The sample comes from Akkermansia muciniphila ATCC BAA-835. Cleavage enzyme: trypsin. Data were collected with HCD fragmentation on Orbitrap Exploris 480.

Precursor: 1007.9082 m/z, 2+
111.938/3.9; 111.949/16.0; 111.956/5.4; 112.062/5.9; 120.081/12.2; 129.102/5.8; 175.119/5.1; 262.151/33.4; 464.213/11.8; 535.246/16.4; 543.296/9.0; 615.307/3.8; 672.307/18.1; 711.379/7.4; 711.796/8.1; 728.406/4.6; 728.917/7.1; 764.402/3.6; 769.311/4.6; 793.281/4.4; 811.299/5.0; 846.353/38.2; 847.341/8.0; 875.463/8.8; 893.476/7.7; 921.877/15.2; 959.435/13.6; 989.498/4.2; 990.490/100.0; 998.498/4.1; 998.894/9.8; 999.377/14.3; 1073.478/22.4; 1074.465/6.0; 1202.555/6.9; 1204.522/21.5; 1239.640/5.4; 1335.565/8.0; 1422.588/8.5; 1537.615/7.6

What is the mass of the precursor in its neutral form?
Subtract 1.00728 from the m/z and multiply the result by 2: 2013.802 Da.

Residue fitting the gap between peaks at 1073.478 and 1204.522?
The gap amounts to 131.044; the matching residue is methionine (M) at residue mass 131.040.

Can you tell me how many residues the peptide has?
Its length is 18 residues.

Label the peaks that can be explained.
175.12 y1, 262.15 y2, 464.21 y4, 535.25 y5, 672.31 y6, 846.35 y7, 959.44 y8, 1073.48 y9, 1204.52 y10, 1335.57 y11, 1422.59 y12, 711.80 y12^2, 1537.62 y13, 769.31 y13^2, 921.88 y16^2, 811.30 b8, 793.28 b8-18, 998.89 precursor-18^2, 999.38 precursor-17^2, 120.08 immonium F

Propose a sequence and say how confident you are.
{"GDFGTDSMMNIC(+71.04)HASDSR": "highly likely, 90%"}

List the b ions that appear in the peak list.
b8.

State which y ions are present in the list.
y1, y2, y4, y5, y6, y7, y8, y9, y10, y11, y12, y13 and y16.